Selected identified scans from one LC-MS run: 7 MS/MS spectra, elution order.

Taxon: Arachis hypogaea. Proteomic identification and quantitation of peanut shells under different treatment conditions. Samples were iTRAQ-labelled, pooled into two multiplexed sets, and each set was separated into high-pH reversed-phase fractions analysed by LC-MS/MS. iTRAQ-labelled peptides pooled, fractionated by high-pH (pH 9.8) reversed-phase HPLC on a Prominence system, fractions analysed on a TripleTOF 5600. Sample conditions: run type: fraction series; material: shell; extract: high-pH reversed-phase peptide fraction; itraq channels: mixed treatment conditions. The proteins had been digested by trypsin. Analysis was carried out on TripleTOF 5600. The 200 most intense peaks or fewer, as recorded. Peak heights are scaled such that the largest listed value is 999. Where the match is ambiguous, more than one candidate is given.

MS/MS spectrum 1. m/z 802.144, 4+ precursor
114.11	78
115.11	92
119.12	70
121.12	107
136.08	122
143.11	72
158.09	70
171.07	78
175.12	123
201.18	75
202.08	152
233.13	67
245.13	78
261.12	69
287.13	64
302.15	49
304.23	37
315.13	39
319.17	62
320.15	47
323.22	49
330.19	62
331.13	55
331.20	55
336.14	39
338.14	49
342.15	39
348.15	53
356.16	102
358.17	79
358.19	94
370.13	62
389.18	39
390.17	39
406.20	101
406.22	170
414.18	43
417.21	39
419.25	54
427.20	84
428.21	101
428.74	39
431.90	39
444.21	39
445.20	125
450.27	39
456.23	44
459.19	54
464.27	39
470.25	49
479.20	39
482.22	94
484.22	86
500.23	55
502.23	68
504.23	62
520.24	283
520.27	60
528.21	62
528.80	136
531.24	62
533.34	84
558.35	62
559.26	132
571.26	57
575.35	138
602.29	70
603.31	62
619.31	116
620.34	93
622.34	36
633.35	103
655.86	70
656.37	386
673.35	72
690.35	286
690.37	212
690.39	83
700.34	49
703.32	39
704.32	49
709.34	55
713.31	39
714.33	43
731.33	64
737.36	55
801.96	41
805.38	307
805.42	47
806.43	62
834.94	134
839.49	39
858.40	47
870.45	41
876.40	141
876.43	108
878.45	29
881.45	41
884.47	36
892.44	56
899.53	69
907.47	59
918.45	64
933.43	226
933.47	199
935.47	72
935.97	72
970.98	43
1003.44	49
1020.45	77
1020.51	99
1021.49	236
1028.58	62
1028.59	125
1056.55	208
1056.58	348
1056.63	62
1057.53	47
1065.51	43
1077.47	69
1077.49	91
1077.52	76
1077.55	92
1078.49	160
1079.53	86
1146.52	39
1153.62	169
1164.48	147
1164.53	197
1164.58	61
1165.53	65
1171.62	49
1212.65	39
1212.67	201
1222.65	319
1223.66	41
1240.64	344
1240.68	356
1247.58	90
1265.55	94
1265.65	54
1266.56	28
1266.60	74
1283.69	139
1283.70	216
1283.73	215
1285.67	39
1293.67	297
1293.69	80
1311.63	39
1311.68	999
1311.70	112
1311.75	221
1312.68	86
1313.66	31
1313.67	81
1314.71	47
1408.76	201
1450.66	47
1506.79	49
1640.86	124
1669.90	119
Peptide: [+304.2054]-NRPPSAEPSAPPYSGGATSGSGADAVNSGSR, very strong
Modified residues: an iTRAQ 8-plex tag on the N-terminus
Organism: Arachis hypogaea
Matched peaks: b7 1056.58 | b9 1240.64 | b9-H2O 1222.65 | y8 805.38 | y7 690.35 | y5 520.24 | y10 933.43 | a10 1283.70 | a9 1212.67 | b11 1408.76 | y13 1164.53 | b8 1153.62 | int(SGG) 202.08 | b2 575.35 | b13²⁺ 834.94 | int(PPYS) 445.20 | y1 175.12 | Imm-Y 136.08 | y6 619.31 | b10 1311.70 | y9 876.43 | reporter 121.12 | y14 1265.55 | reporter 115.11 | y12 1077.49 | y14-H2O 1247.58 | b10-H2O 1293.69 | int(VNSG) 358.17 | reporter 114.11 | y2-NH3 245.13 | y11 1020.45 | b16²⁺ iso1 935.97 | b16²⁺ 935.47 | reporter 119.12 | y1-NH3 158.09 | y6-NH3 602.29 | y5-H2O 502.23 | y13 iso1 1165.53 | int(GGAT) 287.13 | y3 319.17 | b7-NH3²⁺ 520.27 | b1 419.25 | int(PYS) 348.15 | y11-NH3 1003.44 | y9-H2O 858.40 | y17 1450.66 | b17²⁺ 970.98 | int(GADA) 315.13 | y4-NH3 389.18 | b5²⁺ 428.74 | b6²⁺ 464.27 | y13-H2O 1146.52 | b14²⁺ 878.45 | y14 iso1 1266.56

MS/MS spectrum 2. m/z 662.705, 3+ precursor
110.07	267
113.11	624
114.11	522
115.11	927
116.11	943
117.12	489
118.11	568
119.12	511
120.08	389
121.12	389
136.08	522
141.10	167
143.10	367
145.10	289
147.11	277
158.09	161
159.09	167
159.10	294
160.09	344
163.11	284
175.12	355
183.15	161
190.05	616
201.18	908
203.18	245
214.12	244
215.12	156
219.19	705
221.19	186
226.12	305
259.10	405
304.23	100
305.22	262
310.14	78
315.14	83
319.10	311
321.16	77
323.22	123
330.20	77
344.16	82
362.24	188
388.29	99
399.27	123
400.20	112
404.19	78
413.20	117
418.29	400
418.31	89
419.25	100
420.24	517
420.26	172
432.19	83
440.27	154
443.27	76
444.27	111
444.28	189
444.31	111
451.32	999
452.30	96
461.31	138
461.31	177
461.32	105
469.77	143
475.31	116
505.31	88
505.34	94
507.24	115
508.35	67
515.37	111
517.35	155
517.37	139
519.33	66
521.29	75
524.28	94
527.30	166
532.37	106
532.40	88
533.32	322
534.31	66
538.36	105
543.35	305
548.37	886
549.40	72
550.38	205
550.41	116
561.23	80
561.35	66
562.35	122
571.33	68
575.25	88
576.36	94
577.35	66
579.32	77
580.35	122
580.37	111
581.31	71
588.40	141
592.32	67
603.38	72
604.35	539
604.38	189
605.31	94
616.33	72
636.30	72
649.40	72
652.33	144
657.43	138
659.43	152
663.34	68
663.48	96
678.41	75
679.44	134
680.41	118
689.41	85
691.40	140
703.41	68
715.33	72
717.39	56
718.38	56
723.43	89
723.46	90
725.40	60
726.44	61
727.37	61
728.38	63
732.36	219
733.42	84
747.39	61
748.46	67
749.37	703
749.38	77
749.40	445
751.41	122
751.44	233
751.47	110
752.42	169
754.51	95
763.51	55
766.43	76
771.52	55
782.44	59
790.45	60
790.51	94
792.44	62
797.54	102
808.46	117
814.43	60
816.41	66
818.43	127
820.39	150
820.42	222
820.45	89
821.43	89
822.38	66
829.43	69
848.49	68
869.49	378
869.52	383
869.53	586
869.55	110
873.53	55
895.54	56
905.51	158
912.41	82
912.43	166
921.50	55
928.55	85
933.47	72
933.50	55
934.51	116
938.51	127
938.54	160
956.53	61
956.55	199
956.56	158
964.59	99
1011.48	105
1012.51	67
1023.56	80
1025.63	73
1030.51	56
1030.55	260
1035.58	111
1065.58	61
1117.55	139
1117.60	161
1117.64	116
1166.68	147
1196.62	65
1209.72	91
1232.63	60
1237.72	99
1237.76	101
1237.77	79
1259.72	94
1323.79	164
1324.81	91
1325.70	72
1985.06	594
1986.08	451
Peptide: [+304.2054]-RVPPDSPLAPQWYR, very strong
Modified residues: an iTRAQ 8-plex tag on the N-terminus
Matched peaks: reporter 116.11 | reporter 115.11 | y5 749.37 | reporter 113.11 | reporter 118.11 | reporter 114.11 | Imm-Y 136.08 | reporter 119.12 | reporter 117.12 | p 1986.08 | reporter 121.12 | b5 869.52 | y1 175.12 | b2-NH3 543.35 | whole tag 305.22 | y8 1030.55 | y6 820.42 | y5-NH3 732.36 | b6 956.55 | b1 461.31 | Imm-W 159.09 | b7²⁺ 527.30 | y1-NH3 158.09 | y9 1117.60 | b6-H2O 938.54 | b8 1166.68 | y4 652.33 | b6-H2O²⁺ 469.77 | b3 657.43 | y3-NH3 507.24 | b7-H2O 1035.58 | b9 1237.72 | a9 1209.72 | y6 iso1 821.43 | a6 928.55 | y10 1232.63 | y7 933.50

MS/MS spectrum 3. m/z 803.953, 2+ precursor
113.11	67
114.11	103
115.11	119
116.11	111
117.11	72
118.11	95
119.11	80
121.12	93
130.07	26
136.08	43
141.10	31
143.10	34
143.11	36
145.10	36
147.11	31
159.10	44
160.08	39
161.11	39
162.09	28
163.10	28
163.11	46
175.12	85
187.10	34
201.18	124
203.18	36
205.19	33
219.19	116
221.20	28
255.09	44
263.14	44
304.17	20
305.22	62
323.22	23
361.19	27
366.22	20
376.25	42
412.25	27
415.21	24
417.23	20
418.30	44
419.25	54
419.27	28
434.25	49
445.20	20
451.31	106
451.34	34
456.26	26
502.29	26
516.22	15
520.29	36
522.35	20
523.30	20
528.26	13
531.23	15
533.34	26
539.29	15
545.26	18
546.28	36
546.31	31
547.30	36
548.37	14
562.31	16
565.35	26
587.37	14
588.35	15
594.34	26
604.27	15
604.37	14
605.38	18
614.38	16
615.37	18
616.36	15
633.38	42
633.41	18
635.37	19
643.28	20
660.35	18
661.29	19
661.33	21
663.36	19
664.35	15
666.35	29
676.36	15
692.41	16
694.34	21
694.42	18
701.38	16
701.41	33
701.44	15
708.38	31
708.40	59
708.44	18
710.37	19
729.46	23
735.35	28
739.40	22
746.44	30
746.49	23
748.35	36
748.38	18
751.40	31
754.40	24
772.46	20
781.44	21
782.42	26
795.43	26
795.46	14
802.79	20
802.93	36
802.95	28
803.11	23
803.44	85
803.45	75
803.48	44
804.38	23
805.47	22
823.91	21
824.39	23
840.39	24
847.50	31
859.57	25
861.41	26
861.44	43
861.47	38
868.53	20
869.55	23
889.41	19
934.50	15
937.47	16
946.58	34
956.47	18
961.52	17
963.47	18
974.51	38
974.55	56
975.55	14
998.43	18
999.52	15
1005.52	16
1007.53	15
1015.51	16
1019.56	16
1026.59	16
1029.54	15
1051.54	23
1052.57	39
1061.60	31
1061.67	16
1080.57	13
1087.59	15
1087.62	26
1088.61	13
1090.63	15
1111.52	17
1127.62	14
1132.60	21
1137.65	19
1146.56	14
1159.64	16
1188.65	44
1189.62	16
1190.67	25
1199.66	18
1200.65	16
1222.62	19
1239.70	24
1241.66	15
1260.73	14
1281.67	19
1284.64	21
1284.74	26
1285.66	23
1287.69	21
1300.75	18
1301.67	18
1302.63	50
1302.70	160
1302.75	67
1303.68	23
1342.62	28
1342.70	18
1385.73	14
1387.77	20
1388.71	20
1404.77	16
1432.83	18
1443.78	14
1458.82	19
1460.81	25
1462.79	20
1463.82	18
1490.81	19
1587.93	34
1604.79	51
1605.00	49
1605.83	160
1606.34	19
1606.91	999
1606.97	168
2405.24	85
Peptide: [+304.2054]-NTLILSDELER, strong
Modified residues: an iTRAQ 8-plex tag on the N-terminus
Organism: Arachis hypogaea
Matched peaks: p 1606.91 | reporter 115.11 | reporter 116.11 | reporter 114.11 | reporter 118.11 | reporter 121.12 | y1 175.12 | reporter 119.11 | reporter 117.11 | reporter 113.11 | b1 419.25 | y10 1188.65 | y7 861.44 | b3 633.38 | y8 974.51 | y4 546.28 | y6 748.35 | b6 946.58 | b7 1061.60 | b2-H2O 502.29 | p-NH3²⁺ 795.43 | b8 1190.67 | b5 859.57 | b4-NH3 729.46 | y5 661.33 | a3 605.38 | b3-H2O 615.37 | y9 1087.59 | b3-NH3 616.36

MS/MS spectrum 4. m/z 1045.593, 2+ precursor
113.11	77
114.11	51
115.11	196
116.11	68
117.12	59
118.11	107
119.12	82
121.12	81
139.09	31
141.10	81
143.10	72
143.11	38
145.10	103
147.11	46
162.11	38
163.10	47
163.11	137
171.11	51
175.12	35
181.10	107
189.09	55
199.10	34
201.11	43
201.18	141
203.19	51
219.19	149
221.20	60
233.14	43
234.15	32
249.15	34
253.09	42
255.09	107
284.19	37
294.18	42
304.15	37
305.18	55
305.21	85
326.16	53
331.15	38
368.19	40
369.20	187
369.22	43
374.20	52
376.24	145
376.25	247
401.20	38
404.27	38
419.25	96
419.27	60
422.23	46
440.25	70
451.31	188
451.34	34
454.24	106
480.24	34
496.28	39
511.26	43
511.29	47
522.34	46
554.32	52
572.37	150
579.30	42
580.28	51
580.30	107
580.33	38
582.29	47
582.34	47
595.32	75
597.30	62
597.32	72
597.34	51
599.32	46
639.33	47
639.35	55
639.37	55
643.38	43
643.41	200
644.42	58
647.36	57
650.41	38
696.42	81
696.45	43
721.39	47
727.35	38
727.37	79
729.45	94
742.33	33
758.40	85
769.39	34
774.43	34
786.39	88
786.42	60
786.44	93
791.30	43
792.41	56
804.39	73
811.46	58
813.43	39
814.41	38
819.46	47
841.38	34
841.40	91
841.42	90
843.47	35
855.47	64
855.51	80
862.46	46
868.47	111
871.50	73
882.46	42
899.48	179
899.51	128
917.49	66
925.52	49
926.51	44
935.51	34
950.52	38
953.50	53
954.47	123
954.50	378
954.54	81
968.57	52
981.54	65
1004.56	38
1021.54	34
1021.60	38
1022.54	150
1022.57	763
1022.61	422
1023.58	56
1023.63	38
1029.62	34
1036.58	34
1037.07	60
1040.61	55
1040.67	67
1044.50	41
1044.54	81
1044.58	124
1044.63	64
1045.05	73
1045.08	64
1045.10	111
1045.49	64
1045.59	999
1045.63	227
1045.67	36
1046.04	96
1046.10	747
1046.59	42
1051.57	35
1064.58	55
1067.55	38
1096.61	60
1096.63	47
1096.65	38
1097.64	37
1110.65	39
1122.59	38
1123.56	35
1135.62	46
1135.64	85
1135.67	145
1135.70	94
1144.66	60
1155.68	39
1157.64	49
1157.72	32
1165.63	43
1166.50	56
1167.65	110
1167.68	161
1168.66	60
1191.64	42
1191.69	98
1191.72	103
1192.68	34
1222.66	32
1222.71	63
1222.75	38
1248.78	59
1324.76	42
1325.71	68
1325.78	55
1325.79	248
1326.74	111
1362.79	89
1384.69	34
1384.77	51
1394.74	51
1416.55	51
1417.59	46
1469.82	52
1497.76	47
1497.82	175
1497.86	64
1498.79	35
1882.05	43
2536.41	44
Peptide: [+304.2054]-NYGFLPLIGDGSTK[+304.2054], strong
Modified residues: an iTRAQ 8-plex tag on the N-terminus and an iTRAQ 8-plex tag on K14
Organism: Arachis hypogaea
Matched peaks: p²⁺ 1045.59 | reporter 115.11 | y1 451.31 | b5 899.48 | y6 868.47 | reporter 118.11 | y9 1191.69 | b1 419.25 | whole tag 305.21 | reporter 119.12 | y4 696.42 | reporter 113.11 | a5 871.50 | reporter 116.11 | y7 981.54 | b8 1222.71 | b4 786.42 | p-NH3²⁺ 1037.07 | reporter 117.12 | y5 811.46 | b3 639.35 | a2 554.32 | reporter 114.11 | b10 1394.74 | b5-NH3 882.46 | p-H2O²⁺ 1036.58 | b4-NH3 769.39

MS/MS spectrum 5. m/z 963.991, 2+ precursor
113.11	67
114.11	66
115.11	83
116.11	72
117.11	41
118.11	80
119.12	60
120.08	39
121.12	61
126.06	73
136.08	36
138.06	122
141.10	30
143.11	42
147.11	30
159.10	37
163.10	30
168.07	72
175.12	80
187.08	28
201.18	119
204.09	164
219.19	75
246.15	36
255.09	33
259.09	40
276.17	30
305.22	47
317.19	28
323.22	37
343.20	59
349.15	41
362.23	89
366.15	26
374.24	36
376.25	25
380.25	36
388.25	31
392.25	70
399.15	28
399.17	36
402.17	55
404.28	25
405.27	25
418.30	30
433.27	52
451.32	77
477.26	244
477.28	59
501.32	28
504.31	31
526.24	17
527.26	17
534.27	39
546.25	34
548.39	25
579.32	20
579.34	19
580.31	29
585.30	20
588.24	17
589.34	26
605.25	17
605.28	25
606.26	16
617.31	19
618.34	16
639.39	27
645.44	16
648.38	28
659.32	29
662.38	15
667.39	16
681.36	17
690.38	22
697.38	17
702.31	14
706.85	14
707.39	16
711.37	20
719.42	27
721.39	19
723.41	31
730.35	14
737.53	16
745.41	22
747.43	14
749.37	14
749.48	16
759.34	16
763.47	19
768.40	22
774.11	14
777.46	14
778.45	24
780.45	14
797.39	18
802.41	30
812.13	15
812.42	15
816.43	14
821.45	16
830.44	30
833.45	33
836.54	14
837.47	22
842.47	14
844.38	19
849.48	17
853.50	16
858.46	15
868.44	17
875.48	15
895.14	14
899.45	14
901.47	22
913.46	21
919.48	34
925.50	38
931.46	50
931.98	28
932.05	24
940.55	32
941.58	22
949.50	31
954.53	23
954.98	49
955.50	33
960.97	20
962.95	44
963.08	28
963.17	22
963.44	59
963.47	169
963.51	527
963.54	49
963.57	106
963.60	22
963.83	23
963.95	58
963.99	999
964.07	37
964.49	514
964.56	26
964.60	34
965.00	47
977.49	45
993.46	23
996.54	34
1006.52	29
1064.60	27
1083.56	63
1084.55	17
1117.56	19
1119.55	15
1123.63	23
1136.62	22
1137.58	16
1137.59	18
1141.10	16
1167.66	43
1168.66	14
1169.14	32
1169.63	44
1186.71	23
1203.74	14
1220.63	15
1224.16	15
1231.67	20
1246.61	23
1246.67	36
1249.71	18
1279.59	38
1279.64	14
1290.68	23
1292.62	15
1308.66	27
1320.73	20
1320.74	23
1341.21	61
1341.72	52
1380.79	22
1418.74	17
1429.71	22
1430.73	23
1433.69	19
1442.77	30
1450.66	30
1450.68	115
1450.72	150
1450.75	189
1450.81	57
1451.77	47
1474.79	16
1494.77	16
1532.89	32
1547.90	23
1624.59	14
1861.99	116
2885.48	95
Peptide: [+304.2054]-GNGFYSYNAFIAAAR with an M+1 precursor, strong
Modified residues: an iTRAQ 8-plex tag on the N-terminus
Matched peaks: y13 1450.72 | b1 362.23 | reporter 115.11 | reporter 118.11 | y1 175.12 | reporter 116.11 | reporter 113.11 | reporter 114.11 | y10 1083.56 | reporter 121.12 | reporter 119.12 | p-NH3²⁺ 954.98 | reporter 117.11 | Imm-Y 136.08 | y2 246.15 | y9 996.54 | y8 833.45 | y3 317.19 | y6 648.38 | y5 501.32 | y7 719.42 | y11 1246.61 | y13-NH3 1433.69 | y8-NH3 816.43

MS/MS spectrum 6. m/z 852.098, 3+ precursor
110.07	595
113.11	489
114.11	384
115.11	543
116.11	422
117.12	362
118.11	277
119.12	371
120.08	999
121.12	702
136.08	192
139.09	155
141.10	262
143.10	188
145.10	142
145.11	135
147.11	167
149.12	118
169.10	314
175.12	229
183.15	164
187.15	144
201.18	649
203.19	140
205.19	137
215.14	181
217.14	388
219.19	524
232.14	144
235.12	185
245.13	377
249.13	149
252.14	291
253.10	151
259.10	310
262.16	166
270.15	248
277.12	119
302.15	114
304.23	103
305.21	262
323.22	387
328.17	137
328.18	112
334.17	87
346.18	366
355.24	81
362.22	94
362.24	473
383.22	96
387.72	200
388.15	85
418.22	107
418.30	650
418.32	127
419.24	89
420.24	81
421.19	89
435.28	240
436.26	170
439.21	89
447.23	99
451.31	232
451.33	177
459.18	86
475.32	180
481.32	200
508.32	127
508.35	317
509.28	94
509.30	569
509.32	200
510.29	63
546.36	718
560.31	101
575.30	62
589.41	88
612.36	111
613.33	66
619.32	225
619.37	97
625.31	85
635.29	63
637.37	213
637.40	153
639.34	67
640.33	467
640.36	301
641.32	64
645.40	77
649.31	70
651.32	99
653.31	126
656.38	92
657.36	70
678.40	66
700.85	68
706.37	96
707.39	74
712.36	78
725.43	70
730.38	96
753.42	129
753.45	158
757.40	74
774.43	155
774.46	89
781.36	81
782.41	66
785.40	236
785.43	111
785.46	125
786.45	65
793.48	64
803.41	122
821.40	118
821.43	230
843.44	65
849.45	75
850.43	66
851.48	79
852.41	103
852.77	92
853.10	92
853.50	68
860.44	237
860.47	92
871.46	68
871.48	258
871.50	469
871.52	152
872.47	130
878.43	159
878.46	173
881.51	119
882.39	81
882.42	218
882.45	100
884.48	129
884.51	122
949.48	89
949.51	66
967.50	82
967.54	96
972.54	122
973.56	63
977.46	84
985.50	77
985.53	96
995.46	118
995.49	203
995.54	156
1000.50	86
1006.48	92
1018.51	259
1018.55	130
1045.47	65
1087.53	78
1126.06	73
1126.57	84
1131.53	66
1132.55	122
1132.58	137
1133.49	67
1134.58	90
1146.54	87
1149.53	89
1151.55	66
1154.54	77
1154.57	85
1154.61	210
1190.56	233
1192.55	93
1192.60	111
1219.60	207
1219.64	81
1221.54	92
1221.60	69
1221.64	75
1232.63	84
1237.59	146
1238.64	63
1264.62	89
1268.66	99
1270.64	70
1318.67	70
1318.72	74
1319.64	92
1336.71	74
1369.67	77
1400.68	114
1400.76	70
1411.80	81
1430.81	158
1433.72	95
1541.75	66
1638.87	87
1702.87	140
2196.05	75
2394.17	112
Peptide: [+304.2054]-GFMIQTGDPLGDGTGGQSIWGR, strong
Modified residues: an iTRAQ 8-plex tag on the N-terminus
Organism: Arachis hypogaea
Matched peaks: b2 509.30 | reporter 115.11 | reporter 113.11 | b1 362.24 | reporter 116.11 | reporter 114.11 | reporter 119.12 | reporter 117.12 | b3 640.36 | reporter 118.11 | whole tag 305.21 | y10 1018.51 | y8 860.44 | y7-H2O 785.40 | y12 1190.56 | y1 175.12 | a2 481.32 | y2 232.14 | b4 753.42 | y7 803.41 | y14 1400.68 | a3 612.36 | y3 418.22 | y10-H2O 1000.50 | b8 1154.57 | y14²⁺ 700.85
Probably co-isolated: [+304.2054]-GFFEVTHDVSHLTC[+57.0215]ADFLR, charge 3, m/z 852.43; its peaks: y7 882.42 | b5 884.48 | b6 985.53 | y9 1132.55 | y10 1219.60 | y11 1318.67

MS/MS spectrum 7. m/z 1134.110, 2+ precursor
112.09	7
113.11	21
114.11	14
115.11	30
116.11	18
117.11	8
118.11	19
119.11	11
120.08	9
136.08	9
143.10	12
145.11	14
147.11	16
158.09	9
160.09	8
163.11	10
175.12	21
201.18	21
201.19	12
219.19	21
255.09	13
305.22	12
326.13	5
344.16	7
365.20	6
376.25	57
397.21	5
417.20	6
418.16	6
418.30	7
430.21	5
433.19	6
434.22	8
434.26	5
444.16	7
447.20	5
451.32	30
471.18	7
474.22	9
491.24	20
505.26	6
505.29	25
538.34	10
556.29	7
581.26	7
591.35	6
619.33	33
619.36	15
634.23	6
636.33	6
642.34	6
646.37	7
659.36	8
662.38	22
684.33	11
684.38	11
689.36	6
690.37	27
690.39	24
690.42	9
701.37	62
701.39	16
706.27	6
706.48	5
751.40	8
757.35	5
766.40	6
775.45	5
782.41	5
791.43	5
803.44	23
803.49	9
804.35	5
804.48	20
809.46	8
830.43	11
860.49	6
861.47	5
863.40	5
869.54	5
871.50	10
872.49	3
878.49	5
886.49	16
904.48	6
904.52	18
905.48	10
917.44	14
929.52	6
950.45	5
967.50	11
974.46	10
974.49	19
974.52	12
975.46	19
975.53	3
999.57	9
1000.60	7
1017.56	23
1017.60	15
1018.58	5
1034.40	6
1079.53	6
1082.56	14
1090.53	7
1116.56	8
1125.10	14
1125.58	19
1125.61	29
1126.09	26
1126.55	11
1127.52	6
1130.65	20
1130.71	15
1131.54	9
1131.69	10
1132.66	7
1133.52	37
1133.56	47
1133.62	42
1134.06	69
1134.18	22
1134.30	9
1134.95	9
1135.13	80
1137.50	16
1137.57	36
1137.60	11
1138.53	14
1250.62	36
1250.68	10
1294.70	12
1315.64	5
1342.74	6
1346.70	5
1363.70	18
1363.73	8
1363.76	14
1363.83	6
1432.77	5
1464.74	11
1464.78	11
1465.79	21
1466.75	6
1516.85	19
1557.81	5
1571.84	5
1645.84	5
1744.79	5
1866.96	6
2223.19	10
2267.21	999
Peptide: [+304.2054]-AENALTLLYGSEPIGMQR, very strong
Modified residues: an iTRAQ 8-plex tag on the N-terminus
Matched peaks: y6 701.37 | b1 376.25 | y11 1250.62 | b3 619.33 | reporter 115.11 | b4 690.37 | p-NH3²⁺ iso1 1126.09 | b2 505.29 | b5 803.44 | a4 662.38 | reporter 113.11 | y1 175.12 | b8 1130.65 | y4 491.24 | reporter 118.11 | p-NH3²⁺ 1125.58 | y9 974.49 | reporter 116.11 | y12 1363.70 | b6-H2O 886.49 | b7 1017.60 | y8 917.44 | p-H2O²⁺ 1125.10 | reporter 114.11 | reporter 119.11 | y6-NH3 684.33 | y7 830.43 | y13 1464.74 | b7-H2O 999.57 | y1-NH3 158.09 | Imm-Y 136.08 | y3 434.22 | reporter 117.11 | Imm-R-NH3 112.09 | y3-NH3 417.20 | b6 904.48 | int(IGMQ) 430.21 | a5 775.45 | b13-H2O 1645.84